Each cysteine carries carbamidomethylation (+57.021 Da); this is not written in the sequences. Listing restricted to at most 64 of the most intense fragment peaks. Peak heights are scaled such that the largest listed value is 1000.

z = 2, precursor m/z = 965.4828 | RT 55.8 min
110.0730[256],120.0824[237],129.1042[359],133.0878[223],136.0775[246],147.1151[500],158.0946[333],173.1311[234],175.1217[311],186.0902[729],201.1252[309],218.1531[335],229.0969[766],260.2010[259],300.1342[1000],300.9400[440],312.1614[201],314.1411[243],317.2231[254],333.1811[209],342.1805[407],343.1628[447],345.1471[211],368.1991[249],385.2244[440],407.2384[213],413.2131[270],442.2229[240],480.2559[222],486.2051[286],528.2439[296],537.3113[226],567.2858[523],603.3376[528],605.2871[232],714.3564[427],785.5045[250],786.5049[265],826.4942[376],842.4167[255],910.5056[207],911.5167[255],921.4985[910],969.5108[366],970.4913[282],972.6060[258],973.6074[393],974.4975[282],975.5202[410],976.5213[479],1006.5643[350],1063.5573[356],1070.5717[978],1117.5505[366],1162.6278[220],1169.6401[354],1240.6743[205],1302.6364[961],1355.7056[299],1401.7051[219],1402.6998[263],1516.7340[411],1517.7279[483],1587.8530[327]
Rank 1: VTENMDAVTSFTNLM(ox)LK
Posterior probability: 0.99
Not ruled out: -
Modifications: oxidation on M15
Monoisotopic mass: 1928.9224 Da
Explained intensity: 19%
Cleavages seen: 8 of 16
Protein match: GntR family transcriptional regulator (BTBSAS_10168, A0A1D2KX73)
Position in protein: 78-94
Order taken from the database: V1-T2, E3-M5, T9-L14
Peak assignments:
147.1151	y1 +K
260.2010	y2 +L
407.2384	y3 +M(ox)
1070.5717	y9
1169.6401	y10 +V
1240.6743	y11 +A
1355.7056	y12 +D
201.1252	b2 +VT
129.1042	y1-H2O
1006.5643	y9-CH4SO
312.1614	b3-H2O
173.1311	a2
120.0824	Imm-F
Likely interfering peptide: NAGGIDVGQFQQFSFDAK/2 at m/z 964.97, with b2 186.0902, y2 218.1531, b4 300.1342, y3 333.1811, y4 480.2559, y5 567.2858, y6 714.3564, y7 842.4167, y9 1117.5505, y11 1302.6364, y12 1401.7051, y13 1516.7340

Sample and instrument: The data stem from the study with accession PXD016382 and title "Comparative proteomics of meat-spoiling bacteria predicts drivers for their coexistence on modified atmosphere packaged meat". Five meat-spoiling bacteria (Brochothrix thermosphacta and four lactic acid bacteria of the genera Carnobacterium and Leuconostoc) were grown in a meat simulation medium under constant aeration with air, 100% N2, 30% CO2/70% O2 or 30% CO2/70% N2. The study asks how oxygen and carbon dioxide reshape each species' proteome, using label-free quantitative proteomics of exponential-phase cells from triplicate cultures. Conditions of this sample: material: bacterial cells; medium: meat simulation medium; time: exponential growth phase. Peptides were produced with trypsin as the protease. The measurements used Q Exactive HF-X as the mass spectrometer and HCD for fragmentation.